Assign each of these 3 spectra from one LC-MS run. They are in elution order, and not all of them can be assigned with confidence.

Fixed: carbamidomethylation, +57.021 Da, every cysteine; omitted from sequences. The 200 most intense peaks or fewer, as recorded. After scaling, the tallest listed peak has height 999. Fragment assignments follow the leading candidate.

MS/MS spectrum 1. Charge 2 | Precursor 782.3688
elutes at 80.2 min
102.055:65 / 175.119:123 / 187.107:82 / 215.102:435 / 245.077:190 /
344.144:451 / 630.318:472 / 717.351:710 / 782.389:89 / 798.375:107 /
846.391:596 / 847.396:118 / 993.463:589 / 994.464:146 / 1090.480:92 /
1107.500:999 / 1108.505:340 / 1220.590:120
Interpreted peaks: none made
Potential peptides: not identified

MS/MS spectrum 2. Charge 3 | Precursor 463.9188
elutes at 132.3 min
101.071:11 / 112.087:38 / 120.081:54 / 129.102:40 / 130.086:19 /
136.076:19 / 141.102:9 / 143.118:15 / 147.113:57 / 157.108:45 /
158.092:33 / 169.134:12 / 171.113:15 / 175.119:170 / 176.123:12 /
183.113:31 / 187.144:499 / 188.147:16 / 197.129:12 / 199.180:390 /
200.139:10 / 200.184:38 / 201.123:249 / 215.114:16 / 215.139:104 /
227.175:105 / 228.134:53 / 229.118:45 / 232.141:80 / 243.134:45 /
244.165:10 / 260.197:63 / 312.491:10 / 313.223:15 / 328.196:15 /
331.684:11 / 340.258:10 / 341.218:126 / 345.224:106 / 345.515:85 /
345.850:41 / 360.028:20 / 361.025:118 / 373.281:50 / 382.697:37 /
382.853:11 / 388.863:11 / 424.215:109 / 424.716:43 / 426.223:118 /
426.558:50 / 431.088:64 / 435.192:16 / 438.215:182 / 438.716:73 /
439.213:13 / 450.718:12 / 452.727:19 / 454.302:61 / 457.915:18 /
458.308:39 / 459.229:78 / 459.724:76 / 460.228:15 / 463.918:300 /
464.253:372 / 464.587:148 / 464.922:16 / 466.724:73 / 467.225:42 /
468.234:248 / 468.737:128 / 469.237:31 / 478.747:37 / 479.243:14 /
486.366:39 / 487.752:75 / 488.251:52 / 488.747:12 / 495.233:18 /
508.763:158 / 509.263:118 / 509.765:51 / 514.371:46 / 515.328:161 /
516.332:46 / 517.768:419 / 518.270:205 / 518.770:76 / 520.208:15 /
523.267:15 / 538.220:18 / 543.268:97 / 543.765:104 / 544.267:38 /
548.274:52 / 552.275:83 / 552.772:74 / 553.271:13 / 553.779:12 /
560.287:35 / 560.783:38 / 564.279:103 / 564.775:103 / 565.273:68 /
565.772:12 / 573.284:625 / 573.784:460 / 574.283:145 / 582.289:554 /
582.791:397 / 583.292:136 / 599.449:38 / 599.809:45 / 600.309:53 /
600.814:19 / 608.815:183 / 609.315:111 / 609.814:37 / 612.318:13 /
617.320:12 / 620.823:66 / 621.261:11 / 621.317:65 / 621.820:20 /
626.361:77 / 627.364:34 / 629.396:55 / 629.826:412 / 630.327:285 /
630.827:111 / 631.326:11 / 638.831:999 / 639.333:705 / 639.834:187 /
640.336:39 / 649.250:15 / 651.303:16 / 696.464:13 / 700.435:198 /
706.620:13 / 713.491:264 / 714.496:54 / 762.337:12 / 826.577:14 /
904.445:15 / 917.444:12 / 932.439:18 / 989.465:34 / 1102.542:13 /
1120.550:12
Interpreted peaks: y1 +R at 175.12; y2 +G at 232.14; y3 +L at 345.22; y4 +L at 458.31; y5 +G at 515.33; y9^2 at 468.23; y10^2 +V at 517.77; y10^3 at 345.52; y11^2 +E at 582.29; y12^2 +L at 638.83; y12^3 at 426.22; b2 +IL at 227.18; b9 at 932.44; y1-H2O at 157.11; y1-NH3 at 158.09; y2-NH3 at 215.11; y3-NH3 at 328.20; y9-H2O at 917.44; y9-H2O^2 at 459.23; y9-NH3^2 at 459.72; y10-H2O^2 at 508.76; y11-H2O^2 at 573.28; y12-H2O^2 at 629.83; a2 at 199.18; a9 at 904.45; precursor-H2O^3 at 457.92; precursor^3 at 463.92; int(GL-CO) at 143.12; int(VP-CO) at 169.13; int(GL) at 171.11; int(VP) at 197.13; int(EV-CO) at 201.12; int(LE-CO) at 215.14; int(EV) at 229.12; int(LE) at 243.13; int(GLLG) at 341.22; imm(R-NH3) at 112.09; y1+i at 176.12; a2+i at 200.18; y10^3+i at 345.85; y12^3+i at 426.56; y9-NH3^2+i at 460.23; precursor^3+i at 464.25; precursor^3+2i at 464.59; precursor^3+3i at 464.92; y9^2+i at 468.74; y9^2+2i at 469.24; y10-H2O^2+i at 509.26; y10-H2O^2+2i at 509.77; y5+i at 516.33; y10^2+i at 518.27; y10^2+2i at 518.77; y11-H2O^2+i at 573.78; y11-H2O^2+2i at 574.28; y11^2+i at 582.79; y11^2+2i at 583.29; y12-H2O^2+i at 630.33; y12-H2O^2+2i at 630.83; y12-H2O^2+3i at 631.33; y12^2+i at 639.33; y12^2+2i at 639.83; y12^2+3i at 640.34
Potential peptides:
1) ILEVPVGEGLLGR and a calcium ion in place of two protons (+37.947 Da), position not fixed by the fragments: 90%

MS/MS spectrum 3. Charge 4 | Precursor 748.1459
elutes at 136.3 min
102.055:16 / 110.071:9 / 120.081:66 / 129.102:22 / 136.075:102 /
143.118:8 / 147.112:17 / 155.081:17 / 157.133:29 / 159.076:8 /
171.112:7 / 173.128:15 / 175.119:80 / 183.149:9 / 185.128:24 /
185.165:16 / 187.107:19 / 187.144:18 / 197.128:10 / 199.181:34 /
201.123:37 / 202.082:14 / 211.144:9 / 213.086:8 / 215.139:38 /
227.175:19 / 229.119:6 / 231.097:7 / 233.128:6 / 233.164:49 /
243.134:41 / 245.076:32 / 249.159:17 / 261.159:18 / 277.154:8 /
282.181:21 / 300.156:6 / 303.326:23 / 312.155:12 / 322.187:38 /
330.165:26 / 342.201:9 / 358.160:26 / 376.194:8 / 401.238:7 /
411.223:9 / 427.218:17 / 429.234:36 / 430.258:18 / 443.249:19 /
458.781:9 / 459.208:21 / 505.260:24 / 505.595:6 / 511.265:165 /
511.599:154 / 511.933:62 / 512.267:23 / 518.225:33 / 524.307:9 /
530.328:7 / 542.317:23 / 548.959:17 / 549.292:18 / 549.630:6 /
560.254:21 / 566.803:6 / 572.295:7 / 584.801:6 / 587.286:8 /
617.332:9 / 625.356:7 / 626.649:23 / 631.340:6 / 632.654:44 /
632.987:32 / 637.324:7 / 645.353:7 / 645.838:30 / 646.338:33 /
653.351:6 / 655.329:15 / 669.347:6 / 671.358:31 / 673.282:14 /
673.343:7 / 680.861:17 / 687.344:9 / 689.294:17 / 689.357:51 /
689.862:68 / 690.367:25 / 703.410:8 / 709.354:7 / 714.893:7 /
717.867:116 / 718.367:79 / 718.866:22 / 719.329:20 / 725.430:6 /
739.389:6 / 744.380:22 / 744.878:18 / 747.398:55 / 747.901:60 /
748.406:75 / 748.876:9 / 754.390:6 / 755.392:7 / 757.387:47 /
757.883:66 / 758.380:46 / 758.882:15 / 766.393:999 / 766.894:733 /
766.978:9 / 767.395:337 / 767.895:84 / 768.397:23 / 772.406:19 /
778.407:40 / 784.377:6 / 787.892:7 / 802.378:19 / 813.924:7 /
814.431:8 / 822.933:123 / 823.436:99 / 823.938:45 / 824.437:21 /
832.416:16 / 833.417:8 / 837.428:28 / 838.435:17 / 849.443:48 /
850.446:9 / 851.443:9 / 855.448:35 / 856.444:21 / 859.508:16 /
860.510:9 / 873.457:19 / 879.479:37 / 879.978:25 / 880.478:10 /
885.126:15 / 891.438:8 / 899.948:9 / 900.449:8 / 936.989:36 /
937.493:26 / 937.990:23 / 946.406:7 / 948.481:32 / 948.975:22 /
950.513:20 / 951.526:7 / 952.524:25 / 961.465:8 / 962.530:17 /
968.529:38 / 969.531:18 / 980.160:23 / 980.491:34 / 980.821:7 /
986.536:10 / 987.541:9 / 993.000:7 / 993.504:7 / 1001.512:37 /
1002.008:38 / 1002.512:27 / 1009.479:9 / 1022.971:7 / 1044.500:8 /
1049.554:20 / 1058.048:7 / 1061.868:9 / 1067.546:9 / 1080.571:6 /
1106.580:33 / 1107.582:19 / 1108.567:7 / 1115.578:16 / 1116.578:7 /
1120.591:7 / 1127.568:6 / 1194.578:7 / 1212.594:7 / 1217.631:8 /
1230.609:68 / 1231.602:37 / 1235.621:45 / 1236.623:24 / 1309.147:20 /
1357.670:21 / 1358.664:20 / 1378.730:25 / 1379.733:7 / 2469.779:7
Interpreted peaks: y1 +R at 175.12; y6 at 703.41; y7 +R at 859.51; y7^2 at 430.26; y10^2 +SAD at 566.80; y11^2 +T at 617.33; y12^2 +G at 645.84; y13^2 +S at 689.36; y14^2 +G at 717.87; y15^2 +P at 766.39; y15^3 at 511.27; y16^2 +L at 822.93; y16^3 at 548.96; y17^2 +I at 879.48; y18^2 +D at 936.99; y19^2 +E at 1001.51; y20^2 +I at 1058.05; y21^2 +T at 1108.57; y21^3 at 739.39; b2 +VS at 187.11; b4 +LE at 429.23; b5 +I at 542.32; b6 +E at 671.36; b7 +T at 772.41; b8 +T at 873.46; b9 +I at 986.54; b10 +E at 1115.58; b11 +D at 1230.61; y12-NH3^2 at 637.32; y14-NH3^2 at 709.35; y15-H2O^2 at 757.39; y15-NH3^2 at 757.88; y16-H2O^2 at 813.92; y19-NH3^2 at 993.00; b3-H2O at 282.18; b4-H2O at 411.22; b5-H2O at 524.31; b6-H2O at 653.35; b7-H2O at 754.39; b8-H2O at 855.45; b9-H2O at 968.53; b11-H2O at 1212.59; a4 at 401.24; int(PG) at 155.08; int(GT) at 159.08; int(SL-CO) at 173.13; int(LP-CO) at 183.15; int(TI-CO) at 187.14; int(TI-H2O) at 197.13; int(IL-CO) at 199.18; int(SL) at 201.12; int(GSG) at 202.08; int(LP) at 211.14; int(ET-H2O) at 213.09; int(TI) at 215.14; int(IL) at 227.18; int(DI) at 229.12; int(ET) at 231.10; int(LE) at 243.13; int(ED) at 245.08; int(PTT) at 300.16; int(SLE-H2O) at 312.16; int(SLE) at 330.17; int(DIL) at 342.20; int(IED) at 358.16; int(SLEI) at 443.25; int(TIED) at 459.21; imm(E) at 102.06; y15^3+i at 511.60; y15^3+2i at 511.93; y15^3+3i at 512.27; y16^3+i at 549.29; y16^3+2i at 549.63; y12^2+i at 646.34; y13^2+i at 689.86; y13^2+2i at 690.37; y14^2+i at 718.37; y14^2+2i at 718.87; b7-H2O+i at 755.39; y15-NH3^2+i at 758.38; y15-NH3^2+2i at 758.88; y15^2+i at 766.89; y15^2+2i at 767.40; y15^2+3i at 767.90; y16-H2O^2+i at 814.43; y16^2+i at 823.44; y16^2+2i at 823.94; y16^2+3i at 824.44; b8-H2O+i at 856.44; y7+i at 860.51; y17^2+i at 879.98; y17^2+2i at 880.48; y18^2+i at 937.49; y18^2+2i at 937.99; b9-H2O+i at 969.53; b9+i at 987.54; y19-NH3^2+i at 993.50; y19^2+i at 1002.01; y19^2+2i at 1002.51; b10+i at 1116.58; b11+i at 1231.60
Potential peptides:
1) VSLEIETTIEDILPGSGTSADRPTTTKR selected as M+2: 99%

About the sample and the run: Experimental condition: organism: microbial mat metagenome (Epsilon- and Gammaproteobacteria); material: filamentous microbial biofilm; setting: shallow-water marine gas vent, about 3 m depth; extract: total protein, Laemmli buffer and urea, in-gel trypsin digest; method: label-free nanoLC-MS/MS, C18, Q Exactive HF, data-dependent acquisition. Enzymatic digestion was performed using trypsin.